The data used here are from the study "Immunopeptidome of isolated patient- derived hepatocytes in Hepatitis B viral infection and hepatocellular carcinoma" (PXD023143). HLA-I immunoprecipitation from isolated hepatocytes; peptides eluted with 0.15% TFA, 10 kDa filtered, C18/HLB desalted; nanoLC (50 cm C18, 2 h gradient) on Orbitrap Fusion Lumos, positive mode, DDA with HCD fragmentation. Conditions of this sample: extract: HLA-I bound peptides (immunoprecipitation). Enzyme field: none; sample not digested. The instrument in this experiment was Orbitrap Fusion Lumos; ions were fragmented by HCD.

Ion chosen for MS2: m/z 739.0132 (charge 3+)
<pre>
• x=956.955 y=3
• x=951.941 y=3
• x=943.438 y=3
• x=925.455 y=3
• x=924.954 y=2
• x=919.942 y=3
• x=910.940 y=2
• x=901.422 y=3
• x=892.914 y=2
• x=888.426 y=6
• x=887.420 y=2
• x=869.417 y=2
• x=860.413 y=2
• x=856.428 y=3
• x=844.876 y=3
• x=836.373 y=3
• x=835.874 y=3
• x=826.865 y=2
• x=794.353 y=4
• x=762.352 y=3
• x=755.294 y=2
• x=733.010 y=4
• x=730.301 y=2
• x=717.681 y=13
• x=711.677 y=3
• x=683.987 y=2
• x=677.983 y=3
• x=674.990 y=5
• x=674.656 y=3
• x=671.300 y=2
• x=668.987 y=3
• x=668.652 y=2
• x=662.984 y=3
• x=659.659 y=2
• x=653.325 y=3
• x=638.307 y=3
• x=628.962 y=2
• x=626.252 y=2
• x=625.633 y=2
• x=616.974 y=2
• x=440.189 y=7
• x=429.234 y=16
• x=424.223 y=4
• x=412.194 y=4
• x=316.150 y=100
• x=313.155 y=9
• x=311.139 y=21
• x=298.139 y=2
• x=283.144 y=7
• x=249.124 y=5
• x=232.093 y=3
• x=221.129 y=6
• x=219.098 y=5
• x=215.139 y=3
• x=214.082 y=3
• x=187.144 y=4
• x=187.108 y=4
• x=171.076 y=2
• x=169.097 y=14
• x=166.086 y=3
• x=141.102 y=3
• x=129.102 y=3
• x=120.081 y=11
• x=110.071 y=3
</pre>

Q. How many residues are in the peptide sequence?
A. 20 amino acid residues.

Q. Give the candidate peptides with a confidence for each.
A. {"SSGAHGEEGSARM(ox)WKTLTFF": "99%"}

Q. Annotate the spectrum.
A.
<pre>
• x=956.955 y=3 [y16(2+)]
• x=951.941 y=3 [b18(2+)]
• x=943.438 y=3 [?]
• x=925.455 y=3 [y16-64(2+)+i]
• x=924.954 y=2 [y16-64(2+)]
• x=919.942 y=3 [?]
• x=910.940 y=2 [?]
• x=901.422 y=3 [b17(2+)]
• x=892.914 y=2 [?]
• x=888.426 y=6 [y15(2+)]
• x=887.420 y=2 [?]
• x=869.417 y=2 [?]
• x=860.413 y=2 [?]
• x=856.428 y=3 [y15-64(2+)]
• x=844.876 y=3 [b16(2+)]
• x=836.373 y=3 [b16-18(2+)+i]
• x=835.874 y=3 [b16-18(2+)]
• x=826.865 y=2 [?]
• x=794.353 y=4 [b15(2+)]
• x=762.352 y=3 [?]
• x=755.294 y=2 [b8]
• x=733.010 y=4 [parent-18(3+)]
• x=730.301 y=2 [b14(2+)]
• x=717.681 y=13 [parent-64(3+)]
• x=711.677 y=3 [?]
• x=683.987 y=2 [?]
• x=677.983 y=3 [?]
• x=674.990 y=5 [?]
• x=674.656 y=3 [?]
• x=671.300 y=2 [?]
• x=668.987 y=3 [?]
• x=668.652 y=2 [?]
• x=662.984 y=3 [?]
• x=659.659 y=2 [?]
• x=653.325 y=3 [?]
• x=638.307 y=3 [?]
• x=628.962 y=2 [?]
• x=626.252 y=2 [b7]
• x=625.633 y=2 [?]
• x=616.974 y=2 [?]
• x=440.189 y=7 [b5]
• x=429.234 y=16 [?]
• x=424.223 y=4 [?]
• x=412.194 y=4 [a5]
• x=316.150 y=100 [?]
• x=313.155 y=9 [y2]
• x=311.139 y=21 [?]
• x=298.139 y=2 [?]
• x=283.144 y=7 [?]
• x=249.124 y=5 [?]
• x=232.093 y=3 [b3]
• x=221.129 y=6 [?]
• x=219.098 y=5 [?]
• x=215.139 y=3 [?]
• x=214.082 y=3 [b3-18]
• x=187.144 y=4 [?]
• x=187.108 y=4 [?]
• x=171.076 y=2 [?]
• x=169.097 y=14 [?]
• x=166.086 y=3 [y1]
• x=141.102 y=3 [?]
• x=129.102 y=3 [?]
• x=120.081 y=11 [F immonium]
• x=110.071 y=3 [H immonium]
</pre>

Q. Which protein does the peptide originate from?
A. Cytochrome c oxidase subunit 6A1, mitochondrial (COX6A1, P12074), residues 25 to 44.